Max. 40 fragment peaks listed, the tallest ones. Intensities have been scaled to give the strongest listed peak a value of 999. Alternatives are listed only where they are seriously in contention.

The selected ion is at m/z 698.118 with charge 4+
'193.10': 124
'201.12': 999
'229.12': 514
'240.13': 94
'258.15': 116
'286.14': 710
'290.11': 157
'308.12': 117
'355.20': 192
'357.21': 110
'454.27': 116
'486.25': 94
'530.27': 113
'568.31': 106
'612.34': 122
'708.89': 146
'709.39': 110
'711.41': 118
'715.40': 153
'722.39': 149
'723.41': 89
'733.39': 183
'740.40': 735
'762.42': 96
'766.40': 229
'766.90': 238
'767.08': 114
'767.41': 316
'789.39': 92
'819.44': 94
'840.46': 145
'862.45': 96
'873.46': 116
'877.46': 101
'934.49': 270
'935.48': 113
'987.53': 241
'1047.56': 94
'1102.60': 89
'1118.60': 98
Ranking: unidentified
Measured neutral mass: 2788.443 Da

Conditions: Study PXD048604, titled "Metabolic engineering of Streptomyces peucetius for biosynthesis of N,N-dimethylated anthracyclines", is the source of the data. Origin (species): Streptomyces peucetius subsp. caesius. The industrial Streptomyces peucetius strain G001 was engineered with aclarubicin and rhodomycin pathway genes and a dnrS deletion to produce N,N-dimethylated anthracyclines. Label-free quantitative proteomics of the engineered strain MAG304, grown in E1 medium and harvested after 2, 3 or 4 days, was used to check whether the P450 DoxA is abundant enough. The protease here was trypsin. The peptide ions were fragmented by HCD; the mass spectrometer was Q Exactive HF.